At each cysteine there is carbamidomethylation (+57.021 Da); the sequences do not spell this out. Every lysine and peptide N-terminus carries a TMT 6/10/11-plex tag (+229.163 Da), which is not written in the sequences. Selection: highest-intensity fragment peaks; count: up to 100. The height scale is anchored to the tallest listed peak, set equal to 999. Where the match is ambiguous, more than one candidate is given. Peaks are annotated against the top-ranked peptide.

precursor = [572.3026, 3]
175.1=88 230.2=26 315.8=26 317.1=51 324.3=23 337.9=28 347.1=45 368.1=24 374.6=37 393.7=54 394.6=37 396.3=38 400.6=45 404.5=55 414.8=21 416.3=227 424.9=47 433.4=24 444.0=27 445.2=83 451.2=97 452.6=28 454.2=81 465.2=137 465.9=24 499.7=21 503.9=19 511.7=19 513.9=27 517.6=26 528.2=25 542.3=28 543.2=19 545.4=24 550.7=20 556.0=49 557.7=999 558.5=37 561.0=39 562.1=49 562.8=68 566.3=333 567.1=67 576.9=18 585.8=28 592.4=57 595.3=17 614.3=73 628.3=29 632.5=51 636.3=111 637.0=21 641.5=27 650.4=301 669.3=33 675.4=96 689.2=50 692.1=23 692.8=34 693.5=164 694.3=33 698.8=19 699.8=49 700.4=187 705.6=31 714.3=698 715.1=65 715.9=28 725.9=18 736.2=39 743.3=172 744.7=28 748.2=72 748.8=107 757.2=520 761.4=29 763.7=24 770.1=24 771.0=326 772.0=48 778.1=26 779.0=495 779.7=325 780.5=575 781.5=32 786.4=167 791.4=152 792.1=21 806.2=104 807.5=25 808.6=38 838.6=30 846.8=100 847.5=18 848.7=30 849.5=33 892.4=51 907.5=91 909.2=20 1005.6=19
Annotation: none
Peptide: unidentified
Neutral mass: 1713.886 Da

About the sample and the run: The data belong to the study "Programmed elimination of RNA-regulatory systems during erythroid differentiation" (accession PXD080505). Species in the dataset: Homo sapiens and Mus musculus. Digestion: trypsin. Peptide fragmentation: CID. The fragment scans are low resolution (about ±0.5 m/z).